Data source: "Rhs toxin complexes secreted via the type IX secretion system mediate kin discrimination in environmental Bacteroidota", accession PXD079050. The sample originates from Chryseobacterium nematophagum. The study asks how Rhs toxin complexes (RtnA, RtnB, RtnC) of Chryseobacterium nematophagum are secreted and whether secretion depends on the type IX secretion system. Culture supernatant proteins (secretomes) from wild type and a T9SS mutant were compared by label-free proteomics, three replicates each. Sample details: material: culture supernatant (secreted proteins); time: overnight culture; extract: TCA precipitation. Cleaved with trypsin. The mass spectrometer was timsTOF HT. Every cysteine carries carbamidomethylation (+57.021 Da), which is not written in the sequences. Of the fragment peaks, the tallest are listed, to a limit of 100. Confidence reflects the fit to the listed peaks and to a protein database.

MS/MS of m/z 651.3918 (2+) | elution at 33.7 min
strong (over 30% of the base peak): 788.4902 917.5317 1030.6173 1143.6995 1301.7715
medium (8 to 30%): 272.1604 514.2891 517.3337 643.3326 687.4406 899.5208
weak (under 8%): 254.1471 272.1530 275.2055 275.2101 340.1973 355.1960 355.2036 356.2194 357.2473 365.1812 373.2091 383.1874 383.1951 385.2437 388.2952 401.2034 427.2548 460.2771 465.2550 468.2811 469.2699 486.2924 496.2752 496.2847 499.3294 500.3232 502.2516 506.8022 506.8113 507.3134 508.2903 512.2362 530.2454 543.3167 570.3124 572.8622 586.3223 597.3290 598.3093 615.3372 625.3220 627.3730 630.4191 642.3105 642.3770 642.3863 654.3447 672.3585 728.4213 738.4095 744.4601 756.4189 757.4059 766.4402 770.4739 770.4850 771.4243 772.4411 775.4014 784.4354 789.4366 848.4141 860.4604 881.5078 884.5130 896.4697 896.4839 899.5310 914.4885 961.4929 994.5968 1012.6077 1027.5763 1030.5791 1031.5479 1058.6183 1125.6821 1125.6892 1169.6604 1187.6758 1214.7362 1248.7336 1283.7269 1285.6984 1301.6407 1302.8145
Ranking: {"SAILETGIELKK": 0.50, "SAILETGLELKK": 0.50}
These differ only by I and L, which have the same mass.
Measured neutral mass: 1300.769 Da
Annotated peaks (first sequence): 1030.6173: y9 | 917.5317: y8 | 788.4902: y7 | 1301.7715: precursor | 1143.6995: y10 | 687.4406: y6 | 899.5208: y8-H2O | 272.1604: b3 | 514.2891: b5 | 517.3337: y4 | 401.2034: LETG internal | 385.2437: b4 | 388.2952: y3 | 1012.6077: y9-H2O | 642.3863: precursor-H2O++ | 615.3372: b6 | 1214.7362: y11 | 486.2924: a5 | 1125.6892: y10-H2O | 630.4191: y5 | 770.4739: y7-H2O | 496.2752: b5-H2O | 597.3290: b6-H2O | 914.4885: b9 | 275.2055: y2 | 356.2194: ILE internal | 672.3585: b7 | 357.2473: a4 | 254.1471: b3-H2O | 654.3447: b7-H2O | 499.3294: y4-H2O | 427.2548: AILE internal | 896.4697: b9-H2O | 1027.5763: b10 | 506.8022: y9-H2O++